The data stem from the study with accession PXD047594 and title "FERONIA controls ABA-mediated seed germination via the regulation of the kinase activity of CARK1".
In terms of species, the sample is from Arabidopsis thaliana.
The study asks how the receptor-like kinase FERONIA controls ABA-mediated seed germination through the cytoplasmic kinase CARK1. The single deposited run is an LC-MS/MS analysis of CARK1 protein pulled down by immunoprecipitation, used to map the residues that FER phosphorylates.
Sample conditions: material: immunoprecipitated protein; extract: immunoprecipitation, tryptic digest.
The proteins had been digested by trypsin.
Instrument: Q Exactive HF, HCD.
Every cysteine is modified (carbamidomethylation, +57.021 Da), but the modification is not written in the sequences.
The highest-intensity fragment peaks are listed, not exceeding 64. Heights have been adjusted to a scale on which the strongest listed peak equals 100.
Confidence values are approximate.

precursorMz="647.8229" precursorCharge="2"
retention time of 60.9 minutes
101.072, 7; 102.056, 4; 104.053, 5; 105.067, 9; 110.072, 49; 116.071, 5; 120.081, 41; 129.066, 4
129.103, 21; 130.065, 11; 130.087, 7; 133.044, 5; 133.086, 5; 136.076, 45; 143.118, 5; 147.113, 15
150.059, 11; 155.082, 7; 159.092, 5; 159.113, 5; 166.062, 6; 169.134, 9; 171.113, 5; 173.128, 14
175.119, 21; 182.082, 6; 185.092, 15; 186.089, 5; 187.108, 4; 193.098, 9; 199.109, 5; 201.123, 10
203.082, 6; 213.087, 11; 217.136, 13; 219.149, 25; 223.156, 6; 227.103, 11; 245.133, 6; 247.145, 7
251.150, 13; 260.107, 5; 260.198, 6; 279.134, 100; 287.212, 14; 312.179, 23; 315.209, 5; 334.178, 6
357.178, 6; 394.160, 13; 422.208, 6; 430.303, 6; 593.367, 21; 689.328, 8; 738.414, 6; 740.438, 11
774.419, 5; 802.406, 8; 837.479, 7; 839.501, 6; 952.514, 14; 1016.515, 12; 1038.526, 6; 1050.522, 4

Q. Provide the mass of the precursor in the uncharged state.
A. The value is 1293.631 Da, the product of (m/z − 1.00728) and 2.

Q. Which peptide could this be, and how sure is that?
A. KGM(ox)LDQIVDPY
Chance of being right: 99%

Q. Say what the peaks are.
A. y1 = 182.08; y2 = 279.13; y3 = 394.16; b6 = 689.33; b7 = 802.41; b9 = 1016.52; b7-CH4SO = 738.41; b8-CH4SO = 837.48; b9-CH4SO = 952.51; a7 = 774.42; internal LDQ = 357.18; imm. Q = 101.07; imm. M = 104.05; imm. Y = 136.08

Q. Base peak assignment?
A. The annotation at m/z 279.134 is y2, which stands for the last 2 residues (PY), charge 1+.